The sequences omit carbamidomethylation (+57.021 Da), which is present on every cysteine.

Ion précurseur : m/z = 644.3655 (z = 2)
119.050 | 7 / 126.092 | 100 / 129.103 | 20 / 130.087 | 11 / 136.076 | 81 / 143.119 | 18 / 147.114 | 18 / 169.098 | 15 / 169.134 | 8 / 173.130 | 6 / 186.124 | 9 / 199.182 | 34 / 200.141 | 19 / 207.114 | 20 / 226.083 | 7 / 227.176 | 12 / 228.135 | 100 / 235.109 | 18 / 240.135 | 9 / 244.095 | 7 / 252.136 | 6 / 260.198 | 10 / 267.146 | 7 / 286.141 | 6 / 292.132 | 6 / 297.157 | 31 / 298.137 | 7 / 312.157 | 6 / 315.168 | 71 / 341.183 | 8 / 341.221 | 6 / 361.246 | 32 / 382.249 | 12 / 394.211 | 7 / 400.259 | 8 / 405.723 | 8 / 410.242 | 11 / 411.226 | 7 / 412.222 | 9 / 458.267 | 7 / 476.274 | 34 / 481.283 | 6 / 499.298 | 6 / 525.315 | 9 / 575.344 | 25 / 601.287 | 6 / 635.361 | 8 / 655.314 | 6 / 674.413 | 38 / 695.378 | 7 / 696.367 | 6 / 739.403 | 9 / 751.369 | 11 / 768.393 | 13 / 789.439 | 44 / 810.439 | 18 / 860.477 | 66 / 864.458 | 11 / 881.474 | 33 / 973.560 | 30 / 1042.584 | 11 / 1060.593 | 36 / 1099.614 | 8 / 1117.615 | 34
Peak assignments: 129.10 y1-18, 130.09 y1-17, 143.12 a1, 147.11 y1, 200.14 a2, 228.14 b2, 260.20 y2, 286.14 int ADV, 297.16 b3-18, 298.14 b3-17, 315.17 b3, 361.25 y3, 410.24 b4-18, 411.23 b4-17, 458.27 y4-18, 476.27 y4, 481.28 b5-18, 575.34 y5, 635.36 precursor-18^2, 674.41 y6, 695.38 b7-18, 789.44 y7, 860.48 y8, 973.56 y9, 1042.58 y10-18, 1060.59 y10, 1099.61 y11-18, 1117.62 y11
Sequence: (+42.01)-KGSLADVVDTLK (fair) or K(+42.01)GSLADVVDTLK (speculative)
Localization is not certain.
Precursor neutral mass: 1286.716 Da

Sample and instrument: Source organism: Homo sapiens. Digest: trypsin. Fragmentation method: HCD.